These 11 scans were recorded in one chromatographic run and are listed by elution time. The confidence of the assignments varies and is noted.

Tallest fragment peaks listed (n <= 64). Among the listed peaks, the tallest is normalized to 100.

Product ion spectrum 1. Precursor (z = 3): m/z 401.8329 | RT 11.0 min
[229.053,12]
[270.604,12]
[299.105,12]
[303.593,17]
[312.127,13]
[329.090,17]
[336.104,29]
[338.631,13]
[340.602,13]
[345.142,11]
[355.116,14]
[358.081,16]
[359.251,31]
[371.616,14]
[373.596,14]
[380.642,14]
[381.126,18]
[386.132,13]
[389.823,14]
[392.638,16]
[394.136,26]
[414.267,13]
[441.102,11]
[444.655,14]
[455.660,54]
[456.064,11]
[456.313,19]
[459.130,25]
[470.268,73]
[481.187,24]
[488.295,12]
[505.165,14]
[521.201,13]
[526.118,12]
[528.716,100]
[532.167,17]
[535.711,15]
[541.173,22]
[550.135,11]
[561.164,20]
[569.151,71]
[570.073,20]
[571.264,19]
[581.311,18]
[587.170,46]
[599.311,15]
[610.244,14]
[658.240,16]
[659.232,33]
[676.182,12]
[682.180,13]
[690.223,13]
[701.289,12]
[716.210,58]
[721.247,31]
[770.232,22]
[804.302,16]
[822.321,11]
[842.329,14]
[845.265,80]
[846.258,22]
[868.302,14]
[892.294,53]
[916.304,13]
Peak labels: 488.30 y4; 528.72 y8++; 587.17 b4; 716.21 b5; 845.27 b6; 916.30 b7; 470.27 y4-H2O; 599.31 y5-H2O; 455.66 y7-H2O++; 569.15 b4-H2O
First choice: FKEEEEALR, carrying an iron(III) ion in place of three protons (+52.911 Da) at an undetermined site (85%)

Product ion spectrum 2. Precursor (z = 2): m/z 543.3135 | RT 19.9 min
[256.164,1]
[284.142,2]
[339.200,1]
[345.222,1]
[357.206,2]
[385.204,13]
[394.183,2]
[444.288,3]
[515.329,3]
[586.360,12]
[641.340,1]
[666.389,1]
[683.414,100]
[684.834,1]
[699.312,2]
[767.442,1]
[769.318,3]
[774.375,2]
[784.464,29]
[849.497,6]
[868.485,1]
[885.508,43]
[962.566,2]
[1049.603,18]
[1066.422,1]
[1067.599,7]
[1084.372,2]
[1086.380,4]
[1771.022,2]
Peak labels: 345.22 y3; 444.29 y4; 515.33 y5; 586.36 y6; 683.41 y7; 784.46 y8; 885.51 y9; 666.39 y7-NH3; 767.44 y8-NH3; 868.49 y9-NH3; 385.20 b4-H2O; 339.20 internal PAAV
First choice: SLTTPAAVAVR (99%)
Formula: C47H84N14O15
Bond coverage: 7 of 10
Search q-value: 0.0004
Specificity: one end was not made by the enzyme

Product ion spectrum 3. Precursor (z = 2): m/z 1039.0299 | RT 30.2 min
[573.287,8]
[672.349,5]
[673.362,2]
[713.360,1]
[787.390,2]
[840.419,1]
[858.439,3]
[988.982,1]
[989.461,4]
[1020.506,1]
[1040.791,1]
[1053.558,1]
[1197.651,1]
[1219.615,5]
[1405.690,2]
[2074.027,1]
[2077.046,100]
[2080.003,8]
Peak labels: 1219.62 y11; 1405.69 y12; 573.29 b6; 672.35 b7; 858.44 b8; 840.42 b8-H2O; 2077.05 p
First choice: TDTAALVWPETPAEHPLTK (60%)

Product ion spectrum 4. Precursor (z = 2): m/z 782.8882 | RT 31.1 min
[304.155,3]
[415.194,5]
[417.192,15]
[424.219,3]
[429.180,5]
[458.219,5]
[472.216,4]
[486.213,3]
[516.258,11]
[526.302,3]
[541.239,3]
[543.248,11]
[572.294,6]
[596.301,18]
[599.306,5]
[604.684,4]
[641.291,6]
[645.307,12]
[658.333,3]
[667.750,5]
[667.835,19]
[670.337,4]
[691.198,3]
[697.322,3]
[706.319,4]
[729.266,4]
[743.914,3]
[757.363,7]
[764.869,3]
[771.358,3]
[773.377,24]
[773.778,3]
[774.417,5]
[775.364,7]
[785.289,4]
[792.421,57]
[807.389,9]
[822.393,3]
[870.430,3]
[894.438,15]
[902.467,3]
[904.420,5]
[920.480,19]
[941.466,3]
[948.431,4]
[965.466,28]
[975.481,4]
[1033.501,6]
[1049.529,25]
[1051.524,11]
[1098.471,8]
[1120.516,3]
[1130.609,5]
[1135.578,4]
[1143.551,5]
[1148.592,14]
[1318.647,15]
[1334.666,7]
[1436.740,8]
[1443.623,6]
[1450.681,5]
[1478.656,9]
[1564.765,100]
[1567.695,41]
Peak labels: 807.39 y6; 894.44 y7; 965.47 y8; 1135.58 y10; 1450.68 y13; 486.21 b5; 599.31 b6; 670.34 b7; 757.36 b8; 948.43 y8-NH3; 773.38 p-H2O++
First choice: LADEGIASFQLDER with an M+1 precursor (75%)

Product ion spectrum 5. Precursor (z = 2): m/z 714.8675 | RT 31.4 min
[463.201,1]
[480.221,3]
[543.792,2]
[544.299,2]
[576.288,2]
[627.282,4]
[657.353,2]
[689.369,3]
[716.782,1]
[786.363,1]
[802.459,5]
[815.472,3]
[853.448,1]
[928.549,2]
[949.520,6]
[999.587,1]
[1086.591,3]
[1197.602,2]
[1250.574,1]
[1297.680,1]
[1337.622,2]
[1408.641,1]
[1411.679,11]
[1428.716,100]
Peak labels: 463.20 y3; 576.29 y4; 689.37 y5; 802.46 y6; 949.52 y7; 1086.59 y8; 543.79 y8++; 657.35 y10++; 480.22 b4; 627.28 b5; 853.45 b7; 1197.60 y9-NH3
First choice: DVQHFLLLC[Carbamidomethyl]QR (99%)
Formula: C63H101N19O17S
Bond coverage: 7 of 10
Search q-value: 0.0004
Specificity: one end was not made by the enzyme

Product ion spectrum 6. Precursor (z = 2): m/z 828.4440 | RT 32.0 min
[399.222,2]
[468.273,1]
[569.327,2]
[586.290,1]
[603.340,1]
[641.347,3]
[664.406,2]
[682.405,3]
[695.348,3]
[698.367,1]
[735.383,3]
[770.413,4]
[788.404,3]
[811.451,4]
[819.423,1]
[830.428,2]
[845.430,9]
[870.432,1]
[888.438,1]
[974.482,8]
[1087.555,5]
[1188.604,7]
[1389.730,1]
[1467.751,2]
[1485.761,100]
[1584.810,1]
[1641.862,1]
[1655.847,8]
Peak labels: 788.40 y7; 845.43 y8; 974.48 y9; 1087.56 y10; 1188.60 y11; 1485.76 y14; 1584.81 y15; 468.27 b5; 569.33 b6; 682.41 b7; 811.45 b8; 770.41 y7-H2O; 586.29 y11-NH3++; 1467.75 y14-H2O; 664.41 b7-H2O; 819.42 p-H2O++; 399.22 internal PSLT; 641.35 internal PSLTLE
First choice: AVPSLTLEGADNELVK (90%)
Formula: C72H122N18O26
Bond coverage: 7 of 15
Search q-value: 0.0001
Specificity: one end was not made by the enzyme

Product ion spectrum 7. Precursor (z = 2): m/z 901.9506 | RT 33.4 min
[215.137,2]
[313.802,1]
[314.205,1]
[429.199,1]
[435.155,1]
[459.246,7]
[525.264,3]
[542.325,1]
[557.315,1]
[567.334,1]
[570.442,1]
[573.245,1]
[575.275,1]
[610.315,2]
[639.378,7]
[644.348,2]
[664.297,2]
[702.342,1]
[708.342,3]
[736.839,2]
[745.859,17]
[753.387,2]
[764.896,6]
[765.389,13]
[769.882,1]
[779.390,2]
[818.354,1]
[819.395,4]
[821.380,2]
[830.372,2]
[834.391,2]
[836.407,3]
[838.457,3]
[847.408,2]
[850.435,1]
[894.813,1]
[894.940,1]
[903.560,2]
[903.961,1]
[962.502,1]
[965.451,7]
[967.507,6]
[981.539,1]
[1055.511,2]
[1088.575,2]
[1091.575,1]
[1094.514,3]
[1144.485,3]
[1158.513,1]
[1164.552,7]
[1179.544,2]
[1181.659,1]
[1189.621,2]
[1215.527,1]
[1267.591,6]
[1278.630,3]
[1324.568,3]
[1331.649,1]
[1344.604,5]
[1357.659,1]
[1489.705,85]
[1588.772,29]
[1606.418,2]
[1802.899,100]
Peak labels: 708.34 y6; 779.39 y7; 836.41 y8; 965.45 y9; 1164.55 y11; 1489.71 y14; 1588.77 y15; 215.14 b2; 314.21 b3; 838.46 b8; 967.51 b9; 1357.66 b13; 819.40 y8-NH3; 736.84 y14-NH3++; 1802.90 p; 525.26 internal PDIAQ
First choice: TIVPDIAQEGAFDEAVK (85%)
Formula: C80H127N19O28
Bond coverage: 8 of 16
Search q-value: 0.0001
Specificity: one end was not made by the enzyme

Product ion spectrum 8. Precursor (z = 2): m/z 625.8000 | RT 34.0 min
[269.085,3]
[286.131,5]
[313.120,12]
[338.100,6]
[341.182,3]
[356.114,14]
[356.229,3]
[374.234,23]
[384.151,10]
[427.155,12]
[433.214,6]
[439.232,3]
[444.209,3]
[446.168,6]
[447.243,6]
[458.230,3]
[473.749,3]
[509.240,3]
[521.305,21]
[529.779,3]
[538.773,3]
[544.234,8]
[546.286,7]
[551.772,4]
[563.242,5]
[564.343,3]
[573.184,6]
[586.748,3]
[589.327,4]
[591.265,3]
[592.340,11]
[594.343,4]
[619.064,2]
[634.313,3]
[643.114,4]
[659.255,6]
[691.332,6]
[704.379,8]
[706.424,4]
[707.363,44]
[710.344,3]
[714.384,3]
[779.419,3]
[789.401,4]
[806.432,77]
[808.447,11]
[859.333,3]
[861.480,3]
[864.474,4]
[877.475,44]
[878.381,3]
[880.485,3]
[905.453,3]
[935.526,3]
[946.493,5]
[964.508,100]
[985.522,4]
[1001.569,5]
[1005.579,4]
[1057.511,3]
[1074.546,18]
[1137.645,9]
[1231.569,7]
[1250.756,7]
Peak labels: 374.23 y3; 521.31 y4; 592.34 y5; 707.36 y6; 806.43 y7; 877.48 y8; 439.23 y8++; 964.51 y9; 544.23 b5; 659.26 b6; 356.23 y3-H2O; 789.40 y7-NH3; 946.49 y9-H2O; 473.75 y9-H2O++; 1074.55 y10-H2O; 269.09 b2-H2O; 356.11 b3-H2O; 427.16 b4-H2O
First choice: [Carbamyl]-DQSAVDAFLNK (85%)
Formula: C53H83N15O20
Bond coverage: 7 of 10
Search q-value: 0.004

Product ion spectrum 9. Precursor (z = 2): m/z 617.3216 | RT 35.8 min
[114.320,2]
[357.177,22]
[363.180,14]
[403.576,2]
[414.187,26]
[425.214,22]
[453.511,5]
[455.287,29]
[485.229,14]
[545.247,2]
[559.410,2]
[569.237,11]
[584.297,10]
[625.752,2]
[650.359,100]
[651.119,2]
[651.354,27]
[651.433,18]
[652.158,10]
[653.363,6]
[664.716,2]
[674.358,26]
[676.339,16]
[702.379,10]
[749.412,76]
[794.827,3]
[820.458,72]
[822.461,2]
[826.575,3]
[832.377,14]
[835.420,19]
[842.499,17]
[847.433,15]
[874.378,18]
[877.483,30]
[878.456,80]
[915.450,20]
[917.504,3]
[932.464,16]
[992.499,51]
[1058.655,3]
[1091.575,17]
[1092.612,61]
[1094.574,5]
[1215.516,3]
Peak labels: 650.36 y6; 749.41 y7; 820.46 y8; 877.48 y9; 992.50 y10; 1091.58 y11; 357.18 b3; 485.23 b5; 584.30 b6
First choice: [Carbamyl]-VVDGAVGGEFIK (90%)
Formula: C55H88N14O18
Bond coverage: 6 of 11
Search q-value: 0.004

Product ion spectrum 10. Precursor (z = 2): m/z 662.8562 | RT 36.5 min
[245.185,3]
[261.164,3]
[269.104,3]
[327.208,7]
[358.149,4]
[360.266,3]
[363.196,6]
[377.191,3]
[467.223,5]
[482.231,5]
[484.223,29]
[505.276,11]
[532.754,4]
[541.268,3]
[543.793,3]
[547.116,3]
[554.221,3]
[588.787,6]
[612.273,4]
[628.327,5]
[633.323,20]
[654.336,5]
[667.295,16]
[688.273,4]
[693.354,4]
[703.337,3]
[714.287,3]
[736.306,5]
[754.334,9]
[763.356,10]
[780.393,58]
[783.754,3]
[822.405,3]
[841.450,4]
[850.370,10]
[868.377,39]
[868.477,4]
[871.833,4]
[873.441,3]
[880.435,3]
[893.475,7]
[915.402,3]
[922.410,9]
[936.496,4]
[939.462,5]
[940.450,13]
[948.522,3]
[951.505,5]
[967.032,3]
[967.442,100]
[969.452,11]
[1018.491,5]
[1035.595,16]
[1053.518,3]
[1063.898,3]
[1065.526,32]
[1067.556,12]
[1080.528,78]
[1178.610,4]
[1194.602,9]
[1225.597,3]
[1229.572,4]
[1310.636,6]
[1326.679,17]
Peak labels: 245.19 y2; 554.22 b5; 667.30 b6; 754.33 b7; 868.38 b8; 967.44 b9; 484.22 b9++; 1080.53 b10; 850.37 b8-H2O; 654.34 p-NH3++
First choice: VHSDDISNVLIL (99%)
Formula: C58H97N15O20
Bond coverage: 6 of 11
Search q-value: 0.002
Specificity: one end was not made by the enzyme

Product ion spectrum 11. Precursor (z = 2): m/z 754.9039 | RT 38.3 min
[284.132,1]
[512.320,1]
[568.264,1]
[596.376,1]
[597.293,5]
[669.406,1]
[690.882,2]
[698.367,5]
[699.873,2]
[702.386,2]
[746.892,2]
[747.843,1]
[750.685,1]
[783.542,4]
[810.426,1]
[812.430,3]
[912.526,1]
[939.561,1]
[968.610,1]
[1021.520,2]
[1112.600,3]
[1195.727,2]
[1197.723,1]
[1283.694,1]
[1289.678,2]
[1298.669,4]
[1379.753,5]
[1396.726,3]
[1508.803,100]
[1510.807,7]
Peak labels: 597.29 y6; 1112.60 y11; 1298.67 y12; 698.37 y13++; 912.53 b8; 1508.80 p
First choice: LPWSTLTLSPLSGH (85%)
Formula: C70H109N17O20
Bond coverage: 4 of 13
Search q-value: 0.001
Specificity: one end was not made by the enzyme

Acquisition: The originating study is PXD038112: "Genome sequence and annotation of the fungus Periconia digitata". The biological material was derived from Periconia digitata. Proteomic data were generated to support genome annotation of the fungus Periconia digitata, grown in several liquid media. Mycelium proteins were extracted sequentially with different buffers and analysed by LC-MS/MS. The sample: strain: Y3 (CNCM I-4278); material: mycelium. Digestion enzyme: trypsin. Acquisition instrument: timsTOF Pro.